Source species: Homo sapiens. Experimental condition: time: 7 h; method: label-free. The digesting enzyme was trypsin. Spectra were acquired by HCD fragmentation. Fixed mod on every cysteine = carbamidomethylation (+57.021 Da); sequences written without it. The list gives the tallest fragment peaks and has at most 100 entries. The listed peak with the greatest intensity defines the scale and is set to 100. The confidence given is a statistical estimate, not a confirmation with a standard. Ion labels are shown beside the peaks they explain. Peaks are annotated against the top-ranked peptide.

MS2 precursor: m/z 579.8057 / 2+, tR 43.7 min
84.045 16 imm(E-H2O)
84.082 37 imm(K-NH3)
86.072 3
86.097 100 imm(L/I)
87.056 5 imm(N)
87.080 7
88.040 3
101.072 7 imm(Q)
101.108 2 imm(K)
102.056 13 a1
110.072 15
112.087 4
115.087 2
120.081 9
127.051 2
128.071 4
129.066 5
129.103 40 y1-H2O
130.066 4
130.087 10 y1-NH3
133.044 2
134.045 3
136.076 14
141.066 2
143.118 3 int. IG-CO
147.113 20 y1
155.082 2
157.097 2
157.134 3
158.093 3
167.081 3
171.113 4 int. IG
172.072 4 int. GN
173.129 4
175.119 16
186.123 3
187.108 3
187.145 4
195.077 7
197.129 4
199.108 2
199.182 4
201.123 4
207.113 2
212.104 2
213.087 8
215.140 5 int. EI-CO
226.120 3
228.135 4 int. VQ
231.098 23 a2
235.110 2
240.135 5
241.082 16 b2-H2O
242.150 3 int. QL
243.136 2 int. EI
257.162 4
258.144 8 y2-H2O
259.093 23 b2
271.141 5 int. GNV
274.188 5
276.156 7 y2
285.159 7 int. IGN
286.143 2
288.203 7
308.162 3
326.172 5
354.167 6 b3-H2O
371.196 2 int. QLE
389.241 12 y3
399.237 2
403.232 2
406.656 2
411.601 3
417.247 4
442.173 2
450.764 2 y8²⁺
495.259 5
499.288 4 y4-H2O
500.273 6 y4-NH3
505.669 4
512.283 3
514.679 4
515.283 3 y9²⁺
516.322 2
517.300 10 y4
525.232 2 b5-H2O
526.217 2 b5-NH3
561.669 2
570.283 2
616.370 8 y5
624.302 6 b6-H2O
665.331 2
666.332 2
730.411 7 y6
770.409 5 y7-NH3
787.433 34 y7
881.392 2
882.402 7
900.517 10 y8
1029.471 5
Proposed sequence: EEIGNVQLEK
Probability: 0.99
Mods: none | Monoisotopic mass: 1157.5928 Da | Intensity explained: 66% | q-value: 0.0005 | Protein: Kinectin (KTN1, Q86UP2) | Residues: 843-852